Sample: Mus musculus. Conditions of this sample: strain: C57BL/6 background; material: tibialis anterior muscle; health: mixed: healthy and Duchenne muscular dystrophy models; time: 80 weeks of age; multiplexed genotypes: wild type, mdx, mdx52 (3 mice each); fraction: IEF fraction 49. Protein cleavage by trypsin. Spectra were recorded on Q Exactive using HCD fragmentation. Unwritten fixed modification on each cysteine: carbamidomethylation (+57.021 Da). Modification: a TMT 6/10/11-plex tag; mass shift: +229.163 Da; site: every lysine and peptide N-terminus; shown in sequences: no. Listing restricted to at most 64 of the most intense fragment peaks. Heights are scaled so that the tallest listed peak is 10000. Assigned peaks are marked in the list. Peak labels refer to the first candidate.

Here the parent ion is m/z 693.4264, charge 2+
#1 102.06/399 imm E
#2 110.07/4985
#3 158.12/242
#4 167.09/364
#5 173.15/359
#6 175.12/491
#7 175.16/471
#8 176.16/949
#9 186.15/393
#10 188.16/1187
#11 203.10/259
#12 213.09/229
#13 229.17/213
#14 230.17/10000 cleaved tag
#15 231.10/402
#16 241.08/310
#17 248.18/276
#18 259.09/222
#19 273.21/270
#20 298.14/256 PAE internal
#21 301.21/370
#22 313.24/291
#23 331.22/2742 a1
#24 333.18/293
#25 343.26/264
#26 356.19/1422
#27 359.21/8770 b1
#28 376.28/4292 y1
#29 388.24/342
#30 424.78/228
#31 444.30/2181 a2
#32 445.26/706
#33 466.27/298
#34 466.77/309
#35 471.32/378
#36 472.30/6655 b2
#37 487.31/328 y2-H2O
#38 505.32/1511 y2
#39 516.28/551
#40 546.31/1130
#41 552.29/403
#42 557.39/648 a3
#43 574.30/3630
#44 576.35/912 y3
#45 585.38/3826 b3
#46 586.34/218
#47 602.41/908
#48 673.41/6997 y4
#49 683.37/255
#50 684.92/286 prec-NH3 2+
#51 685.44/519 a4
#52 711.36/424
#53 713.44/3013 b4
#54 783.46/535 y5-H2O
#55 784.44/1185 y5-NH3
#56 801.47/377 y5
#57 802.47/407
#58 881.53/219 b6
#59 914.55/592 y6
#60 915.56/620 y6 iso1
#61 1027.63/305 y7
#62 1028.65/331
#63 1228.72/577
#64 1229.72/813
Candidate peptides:
  EIIQPAEK | near certain, 99%
Mods: only the fixed ones | Elemental formula: C57[13C]8H110N12[15N]2O18 | Calculated monoisotopic mass: 1384.8332 Da | Precursor mass error: +3.7 ppm | Explained intensity: 69% | Backbone bonds with an ion: 7 of 7 | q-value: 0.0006 | Protein match: Periostin (Postn, Q62009) | Species: Mus musculus